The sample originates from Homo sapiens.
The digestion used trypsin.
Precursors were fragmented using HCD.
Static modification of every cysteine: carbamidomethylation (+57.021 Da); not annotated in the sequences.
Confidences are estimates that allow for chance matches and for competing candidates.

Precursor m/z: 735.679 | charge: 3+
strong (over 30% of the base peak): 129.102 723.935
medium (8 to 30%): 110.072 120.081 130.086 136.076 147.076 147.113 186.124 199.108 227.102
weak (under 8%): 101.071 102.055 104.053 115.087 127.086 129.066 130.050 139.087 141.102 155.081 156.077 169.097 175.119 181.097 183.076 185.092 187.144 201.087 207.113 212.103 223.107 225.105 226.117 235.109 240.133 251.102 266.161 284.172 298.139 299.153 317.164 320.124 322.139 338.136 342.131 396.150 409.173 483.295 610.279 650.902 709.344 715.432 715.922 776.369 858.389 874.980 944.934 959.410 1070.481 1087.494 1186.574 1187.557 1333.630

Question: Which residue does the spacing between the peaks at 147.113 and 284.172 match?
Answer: A difference of 137.059 is observed; it matches histidine (H), residue mass 137.059.

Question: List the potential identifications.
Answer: GKMSSYAFFVQTCREEHK
Reliability: 99%

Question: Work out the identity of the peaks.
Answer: y1 147.11; y2 284.17; y3 2+ 207.11; y6 858.39; y8 1087.49; y10 1333.63; y12 2+ 776.37; y15 2+ 944.93; b2 186.12; b3 317.16; y1-H2O 129.10; y1-NH3 130.09; y2-H2O 266.16; b2-NH3 169.10; b3-H2O 299.15; internal SSY-H2O 320.12; internal SYA 322.14; internal SSY 338.14; internal EEH 396.15; internal SSYA 409.17; imm Q 101.07; imm E 102.06; imm M 104.05; imm H 110.07; imm F 120.08; imm Y 136.08

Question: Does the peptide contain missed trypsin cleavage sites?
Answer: missed=2; after K2 and R14.